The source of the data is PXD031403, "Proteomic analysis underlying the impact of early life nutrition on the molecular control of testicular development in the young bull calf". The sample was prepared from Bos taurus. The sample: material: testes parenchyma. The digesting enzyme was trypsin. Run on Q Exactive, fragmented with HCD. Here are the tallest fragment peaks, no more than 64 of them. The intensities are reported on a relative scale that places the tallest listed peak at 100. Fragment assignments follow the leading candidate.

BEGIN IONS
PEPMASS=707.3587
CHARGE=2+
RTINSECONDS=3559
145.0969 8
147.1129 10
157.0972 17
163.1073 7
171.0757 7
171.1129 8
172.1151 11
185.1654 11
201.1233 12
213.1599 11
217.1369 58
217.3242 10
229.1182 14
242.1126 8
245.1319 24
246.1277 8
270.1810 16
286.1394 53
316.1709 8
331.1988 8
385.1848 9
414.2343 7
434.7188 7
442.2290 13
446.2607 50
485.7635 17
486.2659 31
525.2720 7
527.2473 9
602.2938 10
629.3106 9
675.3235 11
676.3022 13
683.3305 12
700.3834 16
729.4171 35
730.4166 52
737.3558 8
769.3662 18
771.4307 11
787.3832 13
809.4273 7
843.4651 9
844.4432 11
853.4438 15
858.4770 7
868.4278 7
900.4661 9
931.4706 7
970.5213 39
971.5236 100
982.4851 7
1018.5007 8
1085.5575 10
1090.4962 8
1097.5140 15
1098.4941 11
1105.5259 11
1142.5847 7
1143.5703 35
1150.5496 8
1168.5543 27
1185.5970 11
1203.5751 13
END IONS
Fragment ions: y1 147.11, y6 700.38, y7 771.43, y8 900.47, y11 1185.60, b2 229.12, b3 286.14, a2 201.12
Assignment: VEGDLEAPEVDIK (99%)
PTMs: none; Monoisotopic mass: 1412.7035 Da; Backbone bonds with an ion: 6 of 12; From protein: AHNAK nucleoprotein (AHNAK, A0A3Q1NE82); Taxon: Bos taurus